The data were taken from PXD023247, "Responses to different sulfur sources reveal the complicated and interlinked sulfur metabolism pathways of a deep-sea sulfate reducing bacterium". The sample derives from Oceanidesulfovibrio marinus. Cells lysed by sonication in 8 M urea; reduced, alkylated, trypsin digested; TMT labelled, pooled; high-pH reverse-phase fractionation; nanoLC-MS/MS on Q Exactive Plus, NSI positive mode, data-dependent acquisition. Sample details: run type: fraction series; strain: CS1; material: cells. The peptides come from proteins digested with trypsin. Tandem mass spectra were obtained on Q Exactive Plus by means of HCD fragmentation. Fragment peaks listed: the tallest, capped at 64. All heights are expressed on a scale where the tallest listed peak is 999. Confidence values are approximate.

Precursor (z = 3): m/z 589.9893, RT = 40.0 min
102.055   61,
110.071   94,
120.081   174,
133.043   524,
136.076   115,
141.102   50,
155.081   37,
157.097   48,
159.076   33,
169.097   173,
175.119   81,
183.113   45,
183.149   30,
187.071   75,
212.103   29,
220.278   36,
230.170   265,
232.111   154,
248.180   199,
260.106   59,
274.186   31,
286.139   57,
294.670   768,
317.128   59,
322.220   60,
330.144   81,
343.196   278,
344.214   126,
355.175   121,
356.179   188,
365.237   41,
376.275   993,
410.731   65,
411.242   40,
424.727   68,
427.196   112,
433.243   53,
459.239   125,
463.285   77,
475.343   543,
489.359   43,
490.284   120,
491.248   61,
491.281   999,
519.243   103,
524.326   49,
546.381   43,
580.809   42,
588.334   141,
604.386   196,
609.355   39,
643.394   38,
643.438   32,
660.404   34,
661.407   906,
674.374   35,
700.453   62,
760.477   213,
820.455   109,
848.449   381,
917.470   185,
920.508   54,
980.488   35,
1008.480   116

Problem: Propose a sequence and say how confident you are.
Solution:
#1 [TMT6plex]-NFPPYC[Carbamidomethyl]VGEVK[TMT6plex] [almost certain]

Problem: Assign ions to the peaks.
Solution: 102.055: imm. E; 120.081: imm. F; 133.043: imm. C(cam); 136.076: imm. Y; 157.097: int(VG); 159.076: int(GE-CO); 187.071: int(GE); 230.170: whole tag; 232.111: int(C[Carbamidomethyl]V-CO); 260.106: int(C[Carbamidomethyl]V); 286.139: int(VGE); 317.128: int(C[Carbamidomethyl]VG); 344.214: b1; 376.275: y1; 463.285: a2; 475.343: y2; 491.281: b2; 588.334: b3; 604.386: y3; 643.394: y4-H2O; 661.407: y4; 760.477: y5; 820.455: a5; 848.449: b5; 920.508: y6; 980.488: a6; 1008.480: b6

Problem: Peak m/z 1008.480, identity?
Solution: The signal at m/z 1008.480 is annotated b6: the first 6 residues (NFPPYC), charge 1+.